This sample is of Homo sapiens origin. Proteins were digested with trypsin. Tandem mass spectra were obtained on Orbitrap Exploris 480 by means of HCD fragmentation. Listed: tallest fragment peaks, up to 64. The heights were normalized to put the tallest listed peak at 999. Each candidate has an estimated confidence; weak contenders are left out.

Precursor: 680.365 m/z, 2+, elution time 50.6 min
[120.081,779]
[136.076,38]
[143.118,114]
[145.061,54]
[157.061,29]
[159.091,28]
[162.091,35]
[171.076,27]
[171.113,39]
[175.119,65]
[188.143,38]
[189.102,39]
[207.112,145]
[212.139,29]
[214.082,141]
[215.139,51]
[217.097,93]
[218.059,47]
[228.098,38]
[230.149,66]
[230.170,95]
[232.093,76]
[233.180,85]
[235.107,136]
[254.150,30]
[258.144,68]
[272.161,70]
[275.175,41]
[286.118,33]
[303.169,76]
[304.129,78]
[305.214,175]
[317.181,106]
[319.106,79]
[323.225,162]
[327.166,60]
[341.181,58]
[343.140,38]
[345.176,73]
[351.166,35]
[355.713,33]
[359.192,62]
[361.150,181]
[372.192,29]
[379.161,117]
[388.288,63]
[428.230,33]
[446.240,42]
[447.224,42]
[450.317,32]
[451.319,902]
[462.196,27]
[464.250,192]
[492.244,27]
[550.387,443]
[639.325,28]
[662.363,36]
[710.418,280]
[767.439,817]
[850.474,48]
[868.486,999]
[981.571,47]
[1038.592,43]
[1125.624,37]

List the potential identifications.
1. FSSGITGC[+57.0215]VK[+304.2071], 99%

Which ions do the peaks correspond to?
imm. F 120.081, int GI-CO 143.118, int SG 145.061, int GI 171.113, a2 207.112, int SSG-H2O 214.082, int IT 215.139, b2-H2O 217.097, int GC[+57.0215] 218.059, int SSG 232.093, b2 235.107, int GIT-H2O 254.150, int SGI 258.144, int GIT 272.161, b3-H2O 304.129, whole tag 305.214, int TGC[+57.0215] 319.106, int SSGI 345.176, a4 351.166, int SGIT 359.192, b4-H2O 361.150, b4 379.161, y1 451.319, a5 464.250, b5 492.244, y2 550.387, y3 710.418, y4 767.439, y5-H2O 850.474, y5 868.486, y6 981.571, y7 1038.592, y8 1125.624

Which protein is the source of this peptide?
Basement membrane-specific heparan sulfate proteoglycan core protein (HSPG2, P98160), residues 4348 to 4357.